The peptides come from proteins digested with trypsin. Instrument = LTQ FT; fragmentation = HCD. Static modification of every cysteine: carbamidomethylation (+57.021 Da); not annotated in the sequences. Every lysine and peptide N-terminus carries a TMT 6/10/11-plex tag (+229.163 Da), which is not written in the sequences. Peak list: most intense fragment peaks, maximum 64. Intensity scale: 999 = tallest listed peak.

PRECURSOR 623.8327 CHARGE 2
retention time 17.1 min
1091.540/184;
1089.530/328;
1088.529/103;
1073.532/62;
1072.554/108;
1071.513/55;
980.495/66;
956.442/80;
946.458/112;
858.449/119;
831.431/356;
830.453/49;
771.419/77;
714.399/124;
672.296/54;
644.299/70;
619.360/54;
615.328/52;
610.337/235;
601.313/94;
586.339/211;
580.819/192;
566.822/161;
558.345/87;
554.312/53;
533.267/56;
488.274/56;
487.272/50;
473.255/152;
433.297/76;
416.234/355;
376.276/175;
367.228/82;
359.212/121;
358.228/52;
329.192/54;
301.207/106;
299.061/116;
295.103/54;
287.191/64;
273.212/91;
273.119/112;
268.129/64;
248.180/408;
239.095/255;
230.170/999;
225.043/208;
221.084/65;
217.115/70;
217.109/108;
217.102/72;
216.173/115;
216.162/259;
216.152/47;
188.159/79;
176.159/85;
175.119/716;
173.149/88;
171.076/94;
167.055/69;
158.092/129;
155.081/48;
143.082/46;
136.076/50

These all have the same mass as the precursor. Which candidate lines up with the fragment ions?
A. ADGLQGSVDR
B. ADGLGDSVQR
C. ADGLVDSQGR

It is A, ADGLQGSVDR. Matched b and y ion counts: 12 for A, 8 for B and 8 for C.

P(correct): 0.99
Peaks accounted for: y1-NH3+ (158.092), y1+ (175.119), whole tag (230.170), y2-NH3+ (273.119), a1+ (273.212), b1+ (301.207), b2+ (416.234), b3+ (473.255), y5+ (533.267), a4+ (558.345), b4+ (586.339), y6-NH3+ (644.299), b5+ (714.399), b6+ (771.419), a7+ (830.453), y8+ (831.431), b7+ (858.449), y9+ (946.458), b9+ (1072.554)